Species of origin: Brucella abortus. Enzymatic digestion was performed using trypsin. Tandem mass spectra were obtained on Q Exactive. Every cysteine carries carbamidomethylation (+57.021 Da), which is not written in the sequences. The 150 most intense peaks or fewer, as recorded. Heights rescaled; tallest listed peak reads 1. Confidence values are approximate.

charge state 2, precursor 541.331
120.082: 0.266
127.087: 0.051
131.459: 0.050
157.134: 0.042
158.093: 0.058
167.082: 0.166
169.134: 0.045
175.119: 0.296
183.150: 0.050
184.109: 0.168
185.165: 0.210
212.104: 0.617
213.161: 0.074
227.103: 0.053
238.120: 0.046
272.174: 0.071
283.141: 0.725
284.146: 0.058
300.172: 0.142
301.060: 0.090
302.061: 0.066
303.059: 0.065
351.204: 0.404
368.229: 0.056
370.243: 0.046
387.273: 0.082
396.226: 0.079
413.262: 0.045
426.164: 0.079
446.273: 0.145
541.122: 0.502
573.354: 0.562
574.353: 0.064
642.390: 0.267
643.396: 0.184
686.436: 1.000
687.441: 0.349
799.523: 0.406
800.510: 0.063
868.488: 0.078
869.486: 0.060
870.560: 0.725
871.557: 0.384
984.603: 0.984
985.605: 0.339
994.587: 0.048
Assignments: 686.44 (y5+); 984.60 (y8+); 283.14 (b3+); 870.56 (y7+); 212.10 (b2+); 573.35 (y4+); 799.52 (y6+); 871.56 (y7+ isotope); 687.44 (y5+ isotope); 985.61 (y8+ isotope); 175.12 (y1+); 185.17 (LV-CO internal); 184.11 (a2+); 300.17 (LW internal); 387.27 (y3+); 396.23 (b4+); 213.16 (LV internal); 574.35 (y4+ isotope); 284.15 (b3+ isotope); 158.09 (y1-NH3+); 368.23 (a4+); 370.24 (y3-NH3+)
Candidate: PNAILWLVR
How sure: confident
PTMs: none; Molecular formula: C52H84N14O11; Explained intensity: 72%; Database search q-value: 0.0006; Source protein: Cytoplasmic protein (BruAb1_1722, Q57BE3); Residues: 105-113; Stretches of unproven order: L7-V8